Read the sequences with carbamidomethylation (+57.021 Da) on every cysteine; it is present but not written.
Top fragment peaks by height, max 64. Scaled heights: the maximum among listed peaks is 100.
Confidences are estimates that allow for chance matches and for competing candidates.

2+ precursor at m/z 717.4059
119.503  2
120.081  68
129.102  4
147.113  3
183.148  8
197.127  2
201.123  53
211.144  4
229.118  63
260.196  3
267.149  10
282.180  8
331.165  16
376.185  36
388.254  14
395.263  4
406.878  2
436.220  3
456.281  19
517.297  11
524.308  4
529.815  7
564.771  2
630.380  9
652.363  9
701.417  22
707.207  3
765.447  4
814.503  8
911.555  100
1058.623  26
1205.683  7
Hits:
* DIFFPLALEGALK [0.50]
* DLFFPLALEGALK [0.50]
Fragment annotation under the best match: F immonium at 120.081, y1-18 at 129.102, y1 at 147.113, PL-28 internal at 183.148, a2 at 201.123, PL internal at 211.144, b2 at 229.118, y2 at 260.196, PLA internal at 282.180, b3 at 376.185, y4 at 388.254, PLAL internal at 395.263, y9^2+ at 456.281, y5 at 517.297, PLALE internal at 524.308, y10^2+ at 529.815, y6 at 630.380, y7 at 701.417, y8 at 814.503, y9 at 911.555, y10 at 1058.623, y11 at 1205.683

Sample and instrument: Conditions of this sample: organism: microbial mat metagenome (Epsilon- and Gammaproteobacteria); material: filamentous microbial biofilm; setting: shallow-water marine gas vent, about 3 m depth; extract: total protein, Laemmli buffer and urea, in-gel trypsin digest; method: label-free nanoLC-MS/MS, C18, Q Exactive HF, data-dependent acquisition. Protease for the digest: trypsin.